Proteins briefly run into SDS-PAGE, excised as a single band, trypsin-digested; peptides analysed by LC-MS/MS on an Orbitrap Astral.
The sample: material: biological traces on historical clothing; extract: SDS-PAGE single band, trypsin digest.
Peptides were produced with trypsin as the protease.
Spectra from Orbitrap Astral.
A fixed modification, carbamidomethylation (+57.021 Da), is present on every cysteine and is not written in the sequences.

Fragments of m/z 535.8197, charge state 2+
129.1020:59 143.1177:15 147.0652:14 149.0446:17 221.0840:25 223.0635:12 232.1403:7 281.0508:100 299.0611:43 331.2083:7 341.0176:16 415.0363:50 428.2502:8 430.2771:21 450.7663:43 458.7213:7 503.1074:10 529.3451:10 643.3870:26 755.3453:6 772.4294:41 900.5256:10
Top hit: GLKENVVVGR (99%)
Theoretical neutral mass: 1069.6244 Da; Cleavages seen: 7 of 9; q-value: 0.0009; Residues whose order the peaks leave open: G1-L2, G9-R10
Ion assignments: a2 = 143.1177, y2 = 232.1403, y3 = 331.2083, b4 = 428.2502, y4 = 430.2771, y8^2 = 450.7663, y5 = 529.3451, y6 = 643.3870, y7 = 772.4294, y8 = 900.5256